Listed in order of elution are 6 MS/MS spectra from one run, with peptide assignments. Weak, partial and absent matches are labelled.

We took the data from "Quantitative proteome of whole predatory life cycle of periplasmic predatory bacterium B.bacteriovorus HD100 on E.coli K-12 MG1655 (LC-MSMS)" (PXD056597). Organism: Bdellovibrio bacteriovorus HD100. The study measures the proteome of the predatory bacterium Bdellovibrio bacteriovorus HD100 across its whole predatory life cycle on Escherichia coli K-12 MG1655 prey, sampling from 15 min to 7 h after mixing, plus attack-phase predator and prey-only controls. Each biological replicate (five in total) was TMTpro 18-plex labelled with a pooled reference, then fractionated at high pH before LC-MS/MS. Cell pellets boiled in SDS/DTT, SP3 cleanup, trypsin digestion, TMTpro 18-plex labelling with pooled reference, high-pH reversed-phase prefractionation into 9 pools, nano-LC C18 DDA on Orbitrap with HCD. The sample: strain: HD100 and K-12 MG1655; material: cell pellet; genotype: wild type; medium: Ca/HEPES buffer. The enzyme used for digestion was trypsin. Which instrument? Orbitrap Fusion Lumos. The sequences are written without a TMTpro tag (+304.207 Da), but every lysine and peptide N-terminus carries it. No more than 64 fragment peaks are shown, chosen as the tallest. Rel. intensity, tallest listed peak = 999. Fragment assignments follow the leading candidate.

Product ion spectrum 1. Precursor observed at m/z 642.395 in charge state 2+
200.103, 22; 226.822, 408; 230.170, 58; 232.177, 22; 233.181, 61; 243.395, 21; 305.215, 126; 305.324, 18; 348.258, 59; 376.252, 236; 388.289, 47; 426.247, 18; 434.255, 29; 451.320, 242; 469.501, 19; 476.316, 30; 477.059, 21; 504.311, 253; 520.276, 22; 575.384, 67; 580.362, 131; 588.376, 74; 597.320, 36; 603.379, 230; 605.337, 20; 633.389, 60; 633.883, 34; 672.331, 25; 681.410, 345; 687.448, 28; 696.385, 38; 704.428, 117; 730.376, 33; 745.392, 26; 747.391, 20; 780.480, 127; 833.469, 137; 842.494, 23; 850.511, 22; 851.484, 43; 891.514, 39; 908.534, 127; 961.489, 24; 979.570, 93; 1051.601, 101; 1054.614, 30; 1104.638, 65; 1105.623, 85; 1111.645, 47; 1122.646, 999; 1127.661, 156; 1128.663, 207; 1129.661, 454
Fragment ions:
ion	m/z
y1	451.320
y2	580.362
y6	908.534
b1	376.252
b4	633.389
b5	704.428
b6	833.469
y6-NH3	891.514
a1	348.258
prec-NH3(2+)	633.883
intact tag	305.215
Proposed sequence: AVASAEK
Match probability: 35%
Other possibilities: anything else - 65%

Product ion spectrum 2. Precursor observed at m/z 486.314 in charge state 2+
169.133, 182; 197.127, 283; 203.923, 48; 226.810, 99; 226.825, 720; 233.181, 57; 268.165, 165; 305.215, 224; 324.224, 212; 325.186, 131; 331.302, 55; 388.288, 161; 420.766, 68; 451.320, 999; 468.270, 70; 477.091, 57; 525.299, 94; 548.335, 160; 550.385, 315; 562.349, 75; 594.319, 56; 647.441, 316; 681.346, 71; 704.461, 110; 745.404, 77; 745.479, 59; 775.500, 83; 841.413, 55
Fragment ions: nothing assigned
Proposed sequence: no peptide assigned

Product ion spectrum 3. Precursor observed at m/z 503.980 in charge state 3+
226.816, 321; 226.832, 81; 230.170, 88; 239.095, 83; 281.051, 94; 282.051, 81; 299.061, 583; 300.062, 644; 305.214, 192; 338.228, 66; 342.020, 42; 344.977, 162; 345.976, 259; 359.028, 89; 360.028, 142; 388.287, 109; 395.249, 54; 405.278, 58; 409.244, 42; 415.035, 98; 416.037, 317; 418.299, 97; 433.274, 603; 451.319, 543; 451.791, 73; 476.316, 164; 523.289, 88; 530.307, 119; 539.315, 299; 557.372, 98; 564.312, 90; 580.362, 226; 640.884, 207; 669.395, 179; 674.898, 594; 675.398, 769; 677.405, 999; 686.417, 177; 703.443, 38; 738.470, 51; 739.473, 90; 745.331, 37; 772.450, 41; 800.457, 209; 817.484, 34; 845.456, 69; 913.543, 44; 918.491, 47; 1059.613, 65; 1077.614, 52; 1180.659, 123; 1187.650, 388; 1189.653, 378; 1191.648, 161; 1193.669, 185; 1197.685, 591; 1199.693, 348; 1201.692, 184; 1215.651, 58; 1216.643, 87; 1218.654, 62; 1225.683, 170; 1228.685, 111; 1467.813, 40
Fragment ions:
ion	m/z
y1	451.319
y2	580.362
b1	418.299
b3	703.443
b4	817.484
b4(2+)	409.244
b6	1059.613
b6(2+)	530.307
b2-NH3	557.372
b3-NH3	686.417
b4-NH3	800.457
b5-NH3	913.543
intact tag	305.214
Proposed sequence: LRENIEK
Match probability: 80%
Other possibilities: anything else - 20%

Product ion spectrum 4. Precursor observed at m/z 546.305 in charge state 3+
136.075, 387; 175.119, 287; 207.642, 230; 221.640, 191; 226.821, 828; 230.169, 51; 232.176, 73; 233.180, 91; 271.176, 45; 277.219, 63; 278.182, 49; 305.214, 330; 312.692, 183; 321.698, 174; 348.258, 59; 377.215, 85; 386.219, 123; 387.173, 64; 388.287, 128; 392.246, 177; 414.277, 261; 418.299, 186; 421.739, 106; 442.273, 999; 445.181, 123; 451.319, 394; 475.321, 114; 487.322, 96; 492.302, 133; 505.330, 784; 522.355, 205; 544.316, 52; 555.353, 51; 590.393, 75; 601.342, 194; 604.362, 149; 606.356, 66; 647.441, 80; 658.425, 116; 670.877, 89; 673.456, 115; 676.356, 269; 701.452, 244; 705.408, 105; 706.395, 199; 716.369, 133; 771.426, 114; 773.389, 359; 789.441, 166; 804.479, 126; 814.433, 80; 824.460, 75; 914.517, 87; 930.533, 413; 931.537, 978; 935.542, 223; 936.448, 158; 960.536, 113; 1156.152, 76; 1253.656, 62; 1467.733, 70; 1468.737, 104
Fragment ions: nothing assigned
Proposed sequence: no confident match

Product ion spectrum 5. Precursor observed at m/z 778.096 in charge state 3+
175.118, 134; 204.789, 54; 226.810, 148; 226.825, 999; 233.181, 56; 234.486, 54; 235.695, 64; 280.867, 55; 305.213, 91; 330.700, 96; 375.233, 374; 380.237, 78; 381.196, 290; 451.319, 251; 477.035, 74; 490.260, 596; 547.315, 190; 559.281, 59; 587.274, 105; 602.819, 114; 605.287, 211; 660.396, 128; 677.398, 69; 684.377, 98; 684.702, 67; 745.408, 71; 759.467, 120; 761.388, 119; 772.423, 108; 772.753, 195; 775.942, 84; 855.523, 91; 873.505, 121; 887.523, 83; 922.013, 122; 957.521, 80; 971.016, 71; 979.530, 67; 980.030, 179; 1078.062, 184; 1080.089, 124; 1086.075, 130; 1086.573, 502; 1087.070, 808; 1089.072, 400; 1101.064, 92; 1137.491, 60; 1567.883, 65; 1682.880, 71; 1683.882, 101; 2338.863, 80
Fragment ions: nothing assigned
Proposed sequence: unassigned

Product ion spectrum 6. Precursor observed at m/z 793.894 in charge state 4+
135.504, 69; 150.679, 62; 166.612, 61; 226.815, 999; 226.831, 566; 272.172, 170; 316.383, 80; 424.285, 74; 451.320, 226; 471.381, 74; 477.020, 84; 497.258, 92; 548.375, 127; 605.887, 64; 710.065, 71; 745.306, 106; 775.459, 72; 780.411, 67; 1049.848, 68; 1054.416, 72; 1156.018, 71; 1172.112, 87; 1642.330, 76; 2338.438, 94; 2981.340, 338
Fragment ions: nothing assigned
Proposed sequence: not identified